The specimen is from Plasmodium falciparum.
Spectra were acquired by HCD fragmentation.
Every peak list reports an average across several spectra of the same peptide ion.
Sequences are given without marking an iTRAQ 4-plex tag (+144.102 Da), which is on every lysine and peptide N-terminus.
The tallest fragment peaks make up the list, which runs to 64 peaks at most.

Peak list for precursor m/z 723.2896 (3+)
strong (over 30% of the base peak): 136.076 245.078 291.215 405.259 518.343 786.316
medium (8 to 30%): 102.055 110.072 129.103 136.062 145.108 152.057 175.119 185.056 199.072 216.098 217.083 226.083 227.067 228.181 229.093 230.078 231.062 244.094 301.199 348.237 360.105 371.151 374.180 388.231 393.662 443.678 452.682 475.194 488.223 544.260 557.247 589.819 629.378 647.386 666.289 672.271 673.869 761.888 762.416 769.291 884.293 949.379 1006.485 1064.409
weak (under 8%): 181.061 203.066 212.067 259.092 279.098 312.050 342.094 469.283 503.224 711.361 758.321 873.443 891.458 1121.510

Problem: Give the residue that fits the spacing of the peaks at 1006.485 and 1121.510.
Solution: The residue mass of aspartate (D) is 115.027, which matches the gap of 115.025.

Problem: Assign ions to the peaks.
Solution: y(1) +K at 291.22 | y(2) +N at 405.26 | y(3) +L at 518.34 | y(4) +E at 647.39 | y(5) +D at 762.42 | y(6) +E at 891.46 | y(7) +D at 1006.49 | y(8) +D at 1121.51 | b(2) +DN at 374.18 | b(3) +N at 488.22 | b(6) +S[Phospho]DN at 884.29 | y(2)-NH3 at 388.23 | y(4)-H2O at 629.38 | y(6)-H2O at 873.44 | b(4)-H3PO4 at 557.25 | b(5)-H3PO4 at 672.27 | b(6)-H3PO4 at 786.32 | b(7)-H3PO4 at 949.38 | b(8)-H3PO4 at 1064.41 | internal DD-CO at 203.07 | internal DE-CO at 217.08 | internal DE-H2O at 227.07 | internal NN at 229.09 | internal DN at 230.08 | internal DD at 231.06 | internal DE at 245.08 | internal YD at 279.10 | internal DDE-H2O at 342.09 | internal DDE at 360.11 | immonium E at 102.06 | immonium Y at 136.08 | intact tag at 145.11

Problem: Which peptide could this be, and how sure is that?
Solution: DNNS[Phospho]DNYDDEDELNK
ID confidence: 99%
Lower-ranked matches: nothing close

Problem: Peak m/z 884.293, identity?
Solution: That peak, m/z 884.293, is b(6): the first 6 residues (DNNSDN), charge 1+.

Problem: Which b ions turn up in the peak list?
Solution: b2, b3 and b6.